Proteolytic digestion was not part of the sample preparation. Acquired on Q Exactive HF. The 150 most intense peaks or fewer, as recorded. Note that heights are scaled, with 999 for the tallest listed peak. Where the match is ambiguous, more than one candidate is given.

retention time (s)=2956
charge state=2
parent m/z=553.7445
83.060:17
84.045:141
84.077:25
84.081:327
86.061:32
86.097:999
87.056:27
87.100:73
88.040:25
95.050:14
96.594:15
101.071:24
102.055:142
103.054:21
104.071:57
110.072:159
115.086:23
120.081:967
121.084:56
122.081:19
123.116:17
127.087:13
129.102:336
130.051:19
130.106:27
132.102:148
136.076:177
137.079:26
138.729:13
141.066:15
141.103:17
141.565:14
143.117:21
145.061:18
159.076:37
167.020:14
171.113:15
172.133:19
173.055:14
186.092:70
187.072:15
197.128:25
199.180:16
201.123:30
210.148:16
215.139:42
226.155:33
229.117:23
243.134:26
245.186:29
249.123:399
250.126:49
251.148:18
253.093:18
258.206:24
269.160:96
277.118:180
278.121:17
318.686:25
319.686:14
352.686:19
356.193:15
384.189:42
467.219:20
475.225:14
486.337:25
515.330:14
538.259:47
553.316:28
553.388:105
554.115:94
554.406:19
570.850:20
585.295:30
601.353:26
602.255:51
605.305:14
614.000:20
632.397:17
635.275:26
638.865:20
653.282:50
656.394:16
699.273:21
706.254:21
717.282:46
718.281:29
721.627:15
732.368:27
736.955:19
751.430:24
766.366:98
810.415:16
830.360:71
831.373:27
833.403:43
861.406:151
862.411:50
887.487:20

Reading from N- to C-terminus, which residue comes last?
That is leucine or isoleucine (L/I).

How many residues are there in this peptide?
It contains 9 residues.

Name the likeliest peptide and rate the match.
FELDAM(ox)DHL
Confidence: 0.99

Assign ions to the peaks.
Imm-E-18 84.045; Imm-L/I 86.097; Imm-L/I iso1 87.100; Imm-D 88.040; Imm-E 102.055; Imm-H 110.072; Imm-F 120.081; Imm-F iso1 121.084; y1 132.102; int(DA-28) 159.076; int(DA) 187.072; int(LD-28) 201.123; int(EL-28) 215.139; int(LD) 229.117; int(EL) 243.134; a2 249.123; a2 iso1 250.126; y2-18 251.148; int(DH) 253.093; y2 269.160; b2 277.118; b2 iso1 278.121; y3 384.189; y5-64 538.259; y5 602.255; y6-18 699.273; y6 717.282; y6 iso1 718.281; y7 830.360

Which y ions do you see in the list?
y1, y2, y3, y5, y6 and y7.

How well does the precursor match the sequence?
The theoretical m/z is 553.7448, which gives an error of -0.5 ppm.

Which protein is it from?
Putative RNA-binding protein Luc7-like 1 (LUC7L, Q9NQ29), residues 82 to 90; the same sequence is also encoded elsewhere (other genes: 1).